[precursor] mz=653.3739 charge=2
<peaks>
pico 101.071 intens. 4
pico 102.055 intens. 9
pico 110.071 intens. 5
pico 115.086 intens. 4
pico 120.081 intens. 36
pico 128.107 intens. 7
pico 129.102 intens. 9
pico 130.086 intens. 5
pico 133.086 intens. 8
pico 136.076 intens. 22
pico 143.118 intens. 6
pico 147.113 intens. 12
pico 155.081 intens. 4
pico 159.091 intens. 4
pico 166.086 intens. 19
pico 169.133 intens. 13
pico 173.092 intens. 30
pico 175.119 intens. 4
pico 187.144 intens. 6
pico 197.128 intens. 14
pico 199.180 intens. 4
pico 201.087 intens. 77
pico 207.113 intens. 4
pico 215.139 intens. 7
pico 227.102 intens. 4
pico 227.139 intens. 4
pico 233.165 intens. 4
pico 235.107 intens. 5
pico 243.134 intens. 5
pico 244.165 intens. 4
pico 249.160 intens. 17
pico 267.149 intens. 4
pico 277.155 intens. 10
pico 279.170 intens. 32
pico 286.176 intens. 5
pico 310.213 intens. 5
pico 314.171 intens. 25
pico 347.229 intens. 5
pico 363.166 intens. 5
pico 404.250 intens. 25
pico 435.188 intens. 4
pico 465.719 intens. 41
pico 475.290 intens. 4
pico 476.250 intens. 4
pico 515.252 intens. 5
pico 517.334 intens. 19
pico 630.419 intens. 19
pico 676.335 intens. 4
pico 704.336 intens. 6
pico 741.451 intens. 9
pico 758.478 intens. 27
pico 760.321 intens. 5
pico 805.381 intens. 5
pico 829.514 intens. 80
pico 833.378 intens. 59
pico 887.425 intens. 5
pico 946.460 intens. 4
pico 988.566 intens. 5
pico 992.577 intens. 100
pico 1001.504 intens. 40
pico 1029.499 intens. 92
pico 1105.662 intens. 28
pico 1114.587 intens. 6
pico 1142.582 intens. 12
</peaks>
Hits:
* AEIYAQLLGSLK	99%
Modified residues: none
Theoretical neutral mass: 1304.7340 Da
Matched intensity: 54%
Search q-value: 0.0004
Neutral mass: 1304.733 Da
Annotation:
Q immonium 101.071
E immonium 102.055
y1-H2O 129.102
y1-NH3 130.086
Y immonium 136.076
y1 147.113
a2 173.092
b2 201.087
int. YA-CO 207.113
int. EI-CO 215.139
int. YA 235.107
int. EI 243.134
int. IY-CO 249.160
int. IY 277.155
a3 286.176
b3 314.171
y3 347.229
int. YAQ 363.166
y4 404.250
int. IYAQ 476.250
y5 517.334
y6 630.419
b6 676.335
y7-NH3 741.451
y7 758.478
y8 829.514
y9 992.577
y10 1105.662

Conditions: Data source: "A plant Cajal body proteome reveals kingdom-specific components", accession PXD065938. Material from Nicotiana benthamiana was analysed. The digest was prepared with trypsin. Fragments with a clear isotope pattern were recalculated as singly charged ions.